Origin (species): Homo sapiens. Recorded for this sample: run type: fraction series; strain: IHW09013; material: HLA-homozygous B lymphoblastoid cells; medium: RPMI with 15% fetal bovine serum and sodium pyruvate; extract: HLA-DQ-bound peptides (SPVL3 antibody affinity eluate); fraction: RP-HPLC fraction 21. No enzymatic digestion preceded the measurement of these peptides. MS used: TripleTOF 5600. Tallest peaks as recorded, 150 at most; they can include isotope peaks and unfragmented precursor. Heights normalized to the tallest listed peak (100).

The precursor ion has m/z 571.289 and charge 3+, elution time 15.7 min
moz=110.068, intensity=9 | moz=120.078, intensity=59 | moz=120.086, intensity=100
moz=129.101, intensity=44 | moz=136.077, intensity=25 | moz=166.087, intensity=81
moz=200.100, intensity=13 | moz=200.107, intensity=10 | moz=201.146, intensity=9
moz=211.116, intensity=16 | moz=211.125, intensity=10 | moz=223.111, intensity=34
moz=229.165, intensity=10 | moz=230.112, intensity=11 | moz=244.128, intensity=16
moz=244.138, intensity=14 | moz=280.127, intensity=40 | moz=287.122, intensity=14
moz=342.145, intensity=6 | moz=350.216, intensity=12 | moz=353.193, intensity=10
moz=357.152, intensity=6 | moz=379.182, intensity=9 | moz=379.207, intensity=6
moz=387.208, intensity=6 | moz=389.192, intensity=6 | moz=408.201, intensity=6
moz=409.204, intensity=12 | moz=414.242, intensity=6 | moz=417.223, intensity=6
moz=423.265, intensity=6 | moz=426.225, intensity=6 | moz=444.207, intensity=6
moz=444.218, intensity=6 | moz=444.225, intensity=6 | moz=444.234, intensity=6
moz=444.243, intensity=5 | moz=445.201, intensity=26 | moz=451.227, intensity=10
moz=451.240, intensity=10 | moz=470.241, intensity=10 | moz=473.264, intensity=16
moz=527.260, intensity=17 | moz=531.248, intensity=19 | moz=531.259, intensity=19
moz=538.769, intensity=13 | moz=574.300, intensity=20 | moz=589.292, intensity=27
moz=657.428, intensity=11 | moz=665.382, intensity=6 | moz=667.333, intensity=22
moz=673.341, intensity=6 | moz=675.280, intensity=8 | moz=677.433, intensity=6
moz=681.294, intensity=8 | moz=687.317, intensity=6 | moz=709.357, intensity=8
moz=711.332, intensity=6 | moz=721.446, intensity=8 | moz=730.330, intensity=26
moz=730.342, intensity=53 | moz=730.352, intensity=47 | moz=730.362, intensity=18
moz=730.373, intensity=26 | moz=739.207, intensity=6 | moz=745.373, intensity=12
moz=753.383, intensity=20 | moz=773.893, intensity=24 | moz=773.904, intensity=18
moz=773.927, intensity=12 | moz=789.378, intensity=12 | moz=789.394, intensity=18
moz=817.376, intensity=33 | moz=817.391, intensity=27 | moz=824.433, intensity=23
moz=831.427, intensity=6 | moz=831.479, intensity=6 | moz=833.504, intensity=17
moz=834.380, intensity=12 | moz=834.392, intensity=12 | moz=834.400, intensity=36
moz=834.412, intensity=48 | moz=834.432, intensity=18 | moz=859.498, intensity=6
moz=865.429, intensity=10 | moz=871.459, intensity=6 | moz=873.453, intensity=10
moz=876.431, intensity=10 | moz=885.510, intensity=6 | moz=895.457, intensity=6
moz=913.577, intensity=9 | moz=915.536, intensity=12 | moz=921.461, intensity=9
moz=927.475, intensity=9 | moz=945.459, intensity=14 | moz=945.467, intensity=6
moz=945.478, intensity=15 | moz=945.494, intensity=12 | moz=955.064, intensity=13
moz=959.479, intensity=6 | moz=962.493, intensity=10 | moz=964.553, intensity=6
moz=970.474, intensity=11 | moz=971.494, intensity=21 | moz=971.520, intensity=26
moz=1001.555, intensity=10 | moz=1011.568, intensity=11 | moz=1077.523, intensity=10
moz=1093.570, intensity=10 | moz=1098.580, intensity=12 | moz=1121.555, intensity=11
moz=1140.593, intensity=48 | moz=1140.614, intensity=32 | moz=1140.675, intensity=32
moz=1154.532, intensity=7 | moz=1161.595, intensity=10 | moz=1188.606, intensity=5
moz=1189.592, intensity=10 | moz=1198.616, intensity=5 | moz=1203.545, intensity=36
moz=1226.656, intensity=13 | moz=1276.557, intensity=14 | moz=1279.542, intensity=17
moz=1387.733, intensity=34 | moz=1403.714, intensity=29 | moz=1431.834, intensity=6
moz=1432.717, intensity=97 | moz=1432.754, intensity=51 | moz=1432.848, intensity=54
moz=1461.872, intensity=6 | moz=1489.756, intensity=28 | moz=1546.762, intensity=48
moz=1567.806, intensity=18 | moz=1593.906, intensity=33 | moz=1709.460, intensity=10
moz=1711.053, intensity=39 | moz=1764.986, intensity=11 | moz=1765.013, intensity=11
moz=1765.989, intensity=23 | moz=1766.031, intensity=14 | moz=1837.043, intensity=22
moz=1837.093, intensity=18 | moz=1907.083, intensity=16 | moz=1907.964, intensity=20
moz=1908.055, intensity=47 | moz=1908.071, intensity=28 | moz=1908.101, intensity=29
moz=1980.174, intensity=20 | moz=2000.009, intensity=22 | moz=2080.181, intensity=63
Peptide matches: {"ARSESAQSKMLSGVGGF": "99%"}
Molecular formula: C71H118N22O25S
Calculated mass: 1710.8359 Da
Backbone bonds with an ion: 11 of 16
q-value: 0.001
Order not fixed by the main ion series: A1-E4, A6-Q7, S12-G13
Peak assignments: 120.08: immonium F, 166.09: y1, 211.12: b2-NH3, 223.11: y2, 244.13: int SGV, 280.13: y3, 357.15: b7-NH3++, 379.21: y4, 389.19: int MLSG, 409.20: b8++, 426.23: b4-H2O, 444.23: b4, 531.25: b5, 538.77: b10++, 667.33: b13++, 730.35: b7, 745.37: b15++, 773.89: b16++, 789.39: a8, 817.38: b8, 895.46: y9, 927.48: b9-H2O, 945.48: b9, 1093.57: y11-NH3, 1161.60: a11, 1189.59: b11, 1432.72: b14, 1489.76: b15, 1546.76: b16